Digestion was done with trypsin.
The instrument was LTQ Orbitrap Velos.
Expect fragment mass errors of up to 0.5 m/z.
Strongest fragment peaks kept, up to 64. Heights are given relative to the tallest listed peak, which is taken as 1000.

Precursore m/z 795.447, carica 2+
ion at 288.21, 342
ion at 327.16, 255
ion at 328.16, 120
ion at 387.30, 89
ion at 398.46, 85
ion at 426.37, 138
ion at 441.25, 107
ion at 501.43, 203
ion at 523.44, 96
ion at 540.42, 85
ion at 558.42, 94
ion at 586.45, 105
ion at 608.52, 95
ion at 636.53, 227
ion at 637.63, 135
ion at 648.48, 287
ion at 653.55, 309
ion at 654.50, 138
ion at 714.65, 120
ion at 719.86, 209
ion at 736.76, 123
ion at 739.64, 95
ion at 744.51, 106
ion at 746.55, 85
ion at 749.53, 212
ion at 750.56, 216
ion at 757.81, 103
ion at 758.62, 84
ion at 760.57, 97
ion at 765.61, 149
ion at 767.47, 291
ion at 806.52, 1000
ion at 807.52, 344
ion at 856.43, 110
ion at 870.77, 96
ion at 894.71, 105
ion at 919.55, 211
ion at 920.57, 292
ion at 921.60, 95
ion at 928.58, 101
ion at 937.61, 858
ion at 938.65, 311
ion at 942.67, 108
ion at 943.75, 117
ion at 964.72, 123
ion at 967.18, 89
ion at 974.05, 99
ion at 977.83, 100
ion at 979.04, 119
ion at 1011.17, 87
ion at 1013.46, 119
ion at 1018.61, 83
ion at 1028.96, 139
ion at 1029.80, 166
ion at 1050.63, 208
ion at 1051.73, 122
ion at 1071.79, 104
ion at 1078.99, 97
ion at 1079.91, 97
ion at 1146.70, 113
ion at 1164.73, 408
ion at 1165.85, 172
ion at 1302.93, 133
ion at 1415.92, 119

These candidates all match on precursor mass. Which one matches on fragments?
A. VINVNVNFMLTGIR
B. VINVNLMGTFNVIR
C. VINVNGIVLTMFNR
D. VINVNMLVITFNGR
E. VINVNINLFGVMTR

Result: B, VINVNLMGTFNVIR. Matches among the b and y ions: 8 for A, 16 for B, 6 for C, 8 for D and 9 for E.

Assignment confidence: firm
Annotation: y2 at 288.21; b3 at 327.16; y3 at 387.30; a4 at 398.46; b4 at 426.37; y4 at 501.43; b5-NH3 at 523.44; b5 at 540.42; b6-NH3 at 636.53; y5 at 648.48; b6 at 653.55; b6 13C at 654.50; y6 at 749.53; b7-NH3 at 767.47; y7 at 806.52; y7 13C at 807.52; y8-H2O at 919.55; y8-NH3 at 920.57; y8-NH3 13C at 921.60; y8 at 937.61; y8 13C at 938.65; b9 at 942.67; y9 at 1050.63; y9 13C at 1051.73; y10-H2O at 1146.70; y10 at 1164.73; y10 13C at 1165.85; b13 at 1415.92